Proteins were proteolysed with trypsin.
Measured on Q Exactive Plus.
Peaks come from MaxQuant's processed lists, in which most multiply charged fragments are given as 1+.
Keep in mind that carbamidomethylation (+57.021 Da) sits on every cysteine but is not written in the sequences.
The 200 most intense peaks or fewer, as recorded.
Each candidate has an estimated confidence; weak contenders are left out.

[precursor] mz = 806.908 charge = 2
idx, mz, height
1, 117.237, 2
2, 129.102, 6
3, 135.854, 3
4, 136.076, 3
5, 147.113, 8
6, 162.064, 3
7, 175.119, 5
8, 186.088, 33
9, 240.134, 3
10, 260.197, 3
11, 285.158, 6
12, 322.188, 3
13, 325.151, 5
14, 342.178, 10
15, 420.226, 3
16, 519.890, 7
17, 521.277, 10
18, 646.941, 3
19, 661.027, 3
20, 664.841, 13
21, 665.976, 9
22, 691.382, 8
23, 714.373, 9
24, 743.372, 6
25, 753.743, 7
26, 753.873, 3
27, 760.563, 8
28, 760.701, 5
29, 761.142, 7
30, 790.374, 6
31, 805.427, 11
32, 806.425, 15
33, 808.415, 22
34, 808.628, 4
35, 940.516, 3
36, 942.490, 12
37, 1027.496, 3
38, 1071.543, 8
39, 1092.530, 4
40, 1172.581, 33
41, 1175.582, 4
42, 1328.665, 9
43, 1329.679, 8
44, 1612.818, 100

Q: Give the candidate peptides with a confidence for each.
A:
#1 ANVGVTEHNGITCLK, 0.99

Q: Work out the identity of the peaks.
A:
m/z 147.113: y1
m/z 260.197: y2
m/z 420.226: y3
m/z 521.277: y4
m/z 691.382: y6
m/z 942.490: y8
m/z 1071.543: y9
m/z 1172.581: y10
m/z 1328.665: y12
m/z 664.841: y12^2
m/z 714.373: y13^2
m/z 186.088: b2
m/z 285.158: b3
m/z 342.178: b4
m/z 1092.530: b11
m/z 129.102: y1-H2O
m/z 325.151: b4-NH3
m/z 790.374: b8-H2O
m/z 1175.582: b12-H2O
m/z 1612.818: prec
m/z 1329.679: y12 iso1